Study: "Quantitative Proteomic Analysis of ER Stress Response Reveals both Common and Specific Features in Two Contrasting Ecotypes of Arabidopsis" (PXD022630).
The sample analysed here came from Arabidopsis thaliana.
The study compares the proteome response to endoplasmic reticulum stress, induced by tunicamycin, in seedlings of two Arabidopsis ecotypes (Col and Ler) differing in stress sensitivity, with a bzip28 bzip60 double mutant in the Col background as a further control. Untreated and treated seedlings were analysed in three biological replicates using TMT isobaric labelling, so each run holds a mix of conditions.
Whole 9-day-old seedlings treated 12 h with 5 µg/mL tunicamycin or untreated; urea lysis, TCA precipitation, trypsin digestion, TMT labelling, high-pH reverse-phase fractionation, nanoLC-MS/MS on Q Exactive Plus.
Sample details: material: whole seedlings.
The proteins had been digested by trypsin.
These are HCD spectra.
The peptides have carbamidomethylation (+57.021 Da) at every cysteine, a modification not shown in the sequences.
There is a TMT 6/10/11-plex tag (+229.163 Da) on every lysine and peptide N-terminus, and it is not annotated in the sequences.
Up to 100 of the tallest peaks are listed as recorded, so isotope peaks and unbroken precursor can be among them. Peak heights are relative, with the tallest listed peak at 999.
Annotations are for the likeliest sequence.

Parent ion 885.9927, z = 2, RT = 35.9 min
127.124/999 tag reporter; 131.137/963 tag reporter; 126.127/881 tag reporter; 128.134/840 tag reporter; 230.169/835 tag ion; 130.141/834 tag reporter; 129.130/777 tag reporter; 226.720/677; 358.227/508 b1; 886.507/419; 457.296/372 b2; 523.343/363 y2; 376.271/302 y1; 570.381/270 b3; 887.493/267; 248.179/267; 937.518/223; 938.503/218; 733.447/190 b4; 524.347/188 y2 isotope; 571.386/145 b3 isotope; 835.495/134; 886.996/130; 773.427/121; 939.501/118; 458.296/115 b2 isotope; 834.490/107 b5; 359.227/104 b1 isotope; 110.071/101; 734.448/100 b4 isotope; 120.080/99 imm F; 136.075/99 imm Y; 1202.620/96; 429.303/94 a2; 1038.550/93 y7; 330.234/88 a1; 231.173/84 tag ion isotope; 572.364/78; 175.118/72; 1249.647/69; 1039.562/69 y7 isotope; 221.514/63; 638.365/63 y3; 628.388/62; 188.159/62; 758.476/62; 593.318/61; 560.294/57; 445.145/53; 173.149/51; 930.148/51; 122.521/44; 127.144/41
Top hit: QVLYTPMADFK 99%
Modifications: only the fixed ones | Molecular formula: C77[13C]8H133N15[15N]2O21S | Precursor error: -4.7 ppm | Share of listed intensity explained: 73% | Bond coverage: 8 of 10 | Precursor neutral mass: 1769.971 Da